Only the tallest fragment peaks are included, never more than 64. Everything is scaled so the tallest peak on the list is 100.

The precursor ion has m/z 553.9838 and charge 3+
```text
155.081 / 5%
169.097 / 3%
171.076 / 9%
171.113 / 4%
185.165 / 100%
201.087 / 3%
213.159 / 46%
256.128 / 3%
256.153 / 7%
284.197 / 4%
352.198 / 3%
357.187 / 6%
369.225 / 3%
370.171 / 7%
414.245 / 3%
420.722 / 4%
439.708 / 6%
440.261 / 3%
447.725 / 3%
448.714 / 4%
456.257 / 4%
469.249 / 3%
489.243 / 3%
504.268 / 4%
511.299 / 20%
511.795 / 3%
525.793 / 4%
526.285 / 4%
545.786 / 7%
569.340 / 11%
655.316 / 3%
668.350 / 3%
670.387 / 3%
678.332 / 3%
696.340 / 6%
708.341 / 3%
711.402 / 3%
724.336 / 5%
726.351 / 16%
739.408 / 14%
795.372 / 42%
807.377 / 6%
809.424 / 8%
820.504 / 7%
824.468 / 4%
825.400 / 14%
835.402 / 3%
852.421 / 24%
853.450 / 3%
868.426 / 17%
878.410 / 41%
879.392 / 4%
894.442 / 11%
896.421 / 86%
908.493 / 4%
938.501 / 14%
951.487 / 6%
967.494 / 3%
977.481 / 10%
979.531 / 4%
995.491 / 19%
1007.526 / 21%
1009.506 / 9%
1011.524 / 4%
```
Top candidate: MRKETPPPLVPPAAR - strong
Modifications: none | Elemental formula: C74H126N22O19S | Share of listed intensity explained: 7% | Cleavages seen: 5 of 14 | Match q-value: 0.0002 | Source protein: Methylosome protein WDR77 (WDR77, Q9BQA1) | Position in protein: 1-15 | Taxon: Homo sapiens
Fragment matches:
* 256.15 = y5++
* 414.25 = y4+
* 420.72 = b7++
* 469.25 = b8++
* 511.30 = y5+
* 525.79 = b9++
* 820.50 = y8+

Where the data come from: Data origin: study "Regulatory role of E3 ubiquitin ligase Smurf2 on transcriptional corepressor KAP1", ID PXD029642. The sample under study is from Homo sapiens. The sample: strain: HEK293T; material: cells; genotype: FLAG-KAP1 overexpression. The peptides come from proteins digested with trypsin. Run on Q Exactive, fragmented with HCD.